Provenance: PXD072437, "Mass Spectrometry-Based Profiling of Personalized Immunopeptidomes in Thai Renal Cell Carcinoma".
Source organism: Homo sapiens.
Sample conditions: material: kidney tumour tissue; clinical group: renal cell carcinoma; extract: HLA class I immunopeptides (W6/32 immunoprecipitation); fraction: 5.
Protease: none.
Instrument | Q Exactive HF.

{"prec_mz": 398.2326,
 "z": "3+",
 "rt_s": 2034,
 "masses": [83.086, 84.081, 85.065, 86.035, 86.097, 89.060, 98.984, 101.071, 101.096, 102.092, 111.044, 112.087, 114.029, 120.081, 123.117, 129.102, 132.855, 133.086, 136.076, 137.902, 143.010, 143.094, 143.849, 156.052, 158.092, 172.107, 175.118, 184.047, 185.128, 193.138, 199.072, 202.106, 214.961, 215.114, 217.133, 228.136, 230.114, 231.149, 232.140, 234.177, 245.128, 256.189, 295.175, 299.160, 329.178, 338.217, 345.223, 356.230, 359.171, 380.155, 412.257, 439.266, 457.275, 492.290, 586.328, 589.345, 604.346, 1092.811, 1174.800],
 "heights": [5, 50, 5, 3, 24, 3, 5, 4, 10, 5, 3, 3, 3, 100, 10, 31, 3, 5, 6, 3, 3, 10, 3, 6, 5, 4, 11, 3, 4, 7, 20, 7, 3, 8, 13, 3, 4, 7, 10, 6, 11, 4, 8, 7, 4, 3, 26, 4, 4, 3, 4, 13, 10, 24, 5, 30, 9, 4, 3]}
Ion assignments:
ion	m/z
y1 +R	175.118
y2 +G	232.140
y3 +L	345.223
y4 +F	492.290
y5 +P	589.345
y5(2+)	295.175
b3 +KVQ	356.230
b4 +T	457.275
b5 +F	604.346
y1-NH3	158.092
y2-NH3	215.114
b3-H2O	338.217
b4-H2O	439.266
b5-H2O	586.328
int. FP-CO	217.133
int. QT	230.114
int. FP	245.128
int. VQT	329.178
K-NH3 immonium	84.081
L/I immonium	86.097
Q immonium	101.071
R-NH3 immonium	112.087
F immonium	120.081
Peptide call: KVQTFPFLGR (prob. 0.99)
Chemical formula: C57H89N15O13; Error: -0.4 ppm; Share of listed intensity explained: 64%; Bonds covered: 7 of 9; Taxon: Homo sapiens